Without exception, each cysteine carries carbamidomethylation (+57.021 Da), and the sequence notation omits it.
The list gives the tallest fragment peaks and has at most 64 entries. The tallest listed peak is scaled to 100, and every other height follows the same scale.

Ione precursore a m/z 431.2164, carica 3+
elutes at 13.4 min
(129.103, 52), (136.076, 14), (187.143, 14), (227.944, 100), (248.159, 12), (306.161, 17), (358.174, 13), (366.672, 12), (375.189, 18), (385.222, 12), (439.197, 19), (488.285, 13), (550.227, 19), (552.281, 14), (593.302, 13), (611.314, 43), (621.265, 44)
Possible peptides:
1) KM[Oxidation]YLEPEHTK: confident, 99%
Molecular formula: C57H90N14O18S
Theoretical neutral mass: 1290.6278 Da
Error: -0.4 ppm
Explained intensity: 49%
Bond coverage: 5 of 9
Marked peaks: y1-H2O = 129.103; y5 = 611.314; b3 = 439.197; y5²⁺ = 306.161; b4 = 552.281; imm(Y) = 136.076; y5-H2O = 593.302; b4-CH4SO = 488.285; y2 = 248.159; y3 = 385.222

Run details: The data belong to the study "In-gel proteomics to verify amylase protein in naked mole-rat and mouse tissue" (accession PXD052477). Species in the dataset: Mus musculus and Heterocephalus glaber. Sample conditions: extract: in-gel tryptic digest. Proteins were cut into peptides with trypsin. How were the spectra acquired? On Orbitrap Exploris 480, using HCD.